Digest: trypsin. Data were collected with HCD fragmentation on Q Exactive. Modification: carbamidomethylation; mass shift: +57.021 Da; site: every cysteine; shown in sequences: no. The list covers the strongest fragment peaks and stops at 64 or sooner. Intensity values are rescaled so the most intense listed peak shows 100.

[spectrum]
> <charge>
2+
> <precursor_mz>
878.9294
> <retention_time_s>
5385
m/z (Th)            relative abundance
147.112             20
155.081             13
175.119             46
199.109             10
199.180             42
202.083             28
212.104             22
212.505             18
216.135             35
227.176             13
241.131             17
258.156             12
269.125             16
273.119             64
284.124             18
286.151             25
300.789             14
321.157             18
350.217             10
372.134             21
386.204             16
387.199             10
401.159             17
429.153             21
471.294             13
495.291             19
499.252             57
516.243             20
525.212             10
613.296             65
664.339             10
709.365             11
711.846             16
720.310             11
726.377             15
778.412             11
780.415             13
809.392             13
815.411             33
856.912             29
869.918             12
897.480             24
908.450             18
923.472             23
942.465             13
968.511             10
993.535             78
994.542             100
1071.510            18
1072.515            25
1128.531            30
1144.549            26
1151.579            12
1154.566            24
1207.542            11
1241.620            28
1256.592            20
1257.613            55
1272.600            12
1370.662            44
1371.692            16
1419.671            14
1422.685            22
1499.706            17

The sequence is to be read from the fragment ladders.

The precursor ion (m/z 878.9294, charge 2+) has a neutral mass of 1755.844 Da.

y ladder, starting at 19.018 for water plus a proton, read from the C-terminus:
y1 175.119: +156.101 = R
y ion 942.465: +767.346 = residues left unassigned
y ion 1071.510: +129.045 = E
y ion 1128.531: +57.021 = G
y ion 1241.620: +113.089 = L/I
y ion 1370.662: +129.042 = E
y ion 1499.706: +129.044 = E
Interval from the last y ion to the full peptide (MH+): 257.15 = possibly E + K, or R + T (order not shown)

b series, reading in from the N-terminus, initial value a proton (1.007):
b2 258.156: +257.149 = possibly E + K, or R + T (order not shown)
b3 387.199: +129.043 = E
b4 516.243: +129.044 = E
b ion 1144.549: +628.306 = residues left unassigned
b ion 1272.600: +128.051 = Q
b ion 1419.671: +147.071 = F
Remaining mass between the last b ion and MH+ - H2O: 319.17 = possibly R + Y (order not shown)

The complement of y 942.465 lies 329.16 from b 1144.549: residues left unassigned
The complement of y 175.119 lies 163.07 from b 1419.671: Y

So far the sequence reads <257.149>EELGE<329.16>QFYR, with masses in place of the unread parts. Mass does not tell L from I, so L stands for either.

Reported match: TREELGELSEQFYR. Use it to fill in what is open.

- TR: calculated 257.149, observed 257.149
- LSE: calculated 329.159, observed 329.16
Calculated mass 1755.843 Da; observed 1755.844 Da.

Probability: 0.99
Peak assignments:
y1	175.119
b2-NH3	241.131
b2	258.156
y2-NH3	321.157
b3	387.199
b9-H2O++	499.252
b4	516.243
parent-H2O++	869.918
y7	942.465
y8	1071.510
y9	1128.531
b10	1144.549
y10	1241.620
b11	1272.600
y11	1370.662
b12	1419.671
y12	1499.706